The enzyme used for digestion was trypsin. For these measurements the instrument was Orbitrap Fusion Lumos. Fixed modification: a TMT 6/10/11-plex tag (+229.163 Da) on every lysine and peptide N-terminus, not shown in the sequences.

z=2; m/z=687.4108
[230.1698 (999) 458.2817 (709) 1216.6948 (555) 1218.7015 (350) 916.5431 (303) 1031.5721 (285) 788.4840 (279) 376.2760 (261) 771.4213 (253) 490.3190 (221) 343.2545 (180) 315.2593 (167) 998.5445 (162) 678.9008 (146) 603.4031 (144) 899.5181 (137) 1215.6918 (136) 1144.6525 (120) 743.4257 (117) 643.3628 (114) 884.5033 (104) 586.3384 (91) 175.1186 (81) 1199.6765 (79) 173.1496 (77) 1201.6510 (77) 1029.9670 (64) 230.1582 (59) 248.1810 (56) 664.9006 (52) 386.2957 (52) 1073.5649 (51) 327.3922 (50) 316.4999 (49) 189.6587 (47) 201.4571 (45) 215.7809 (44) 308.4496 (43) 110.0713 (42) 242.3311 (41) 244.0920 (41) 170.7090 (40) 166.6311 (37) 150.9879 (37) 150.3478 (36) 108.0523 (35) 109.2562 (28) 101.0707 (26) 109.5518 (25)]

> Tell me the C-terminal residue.
Lysine, K.

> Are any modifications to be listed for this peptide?
Modifications to report: none.

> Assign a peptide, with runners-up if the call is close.
1. LDQGQLNK | 99%

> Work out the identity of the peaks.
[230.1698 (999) [tag ion] 458.2817 (709) [b2] 1216.6948 (555) [?] 1218.7015 (350) [?] 916.5431 (303) [y6] 1031.5721 (285) [y7] 788.4840 (279) [y5] 376.2760 (261) [y1] 771.4213 (253) [b5] 490.3190 (221) [y2] 343.2545 (180) [b1] 315.2593 (167) [a1] 998.5445 (162) [b7] 678.9008 (146) [precursor-NH3^2] 603.4031 (144) [y3] 899.5181 (137) [y6-NH3] 1215.6918 (136) [?] 1144.6525 (120) [?] 743.4257 (117) [a5] 643.3628 (114) [b4] 884.5033 (104) [b6] 586.3384 (91) [b3] 175.1186 (81) [?] 1199.6765 (79) [?] 173.1496 (77) [?] 1201.6510 (77) [?] 1029.9670 (64) [?] 230.1582 (59) [?] 248.1810 (56) [?] 664.9006 (52) [?] 386.2957 (52) [?] 1073.5649 (51) [?] 327.3922 (50) [?] 316.4999 (49) [?] 189.6587 (47) [?] 201.4571 (45) [?] 215.7809 (44) [?] 308.4496 (43) [?] 110.0713 (42) [?] 242.3311 (41) [?] 244.0920 (41) [internal DQ] 170.7090 (40) [?] 166.6311 (37) [?] 150.9879 (37) [?] 150.3478 (36) [?] 108.0523 (35) [?] 109.2562 (28) [?] 101.0707 (26) [immonium Q] 109.5518 (25) [?]]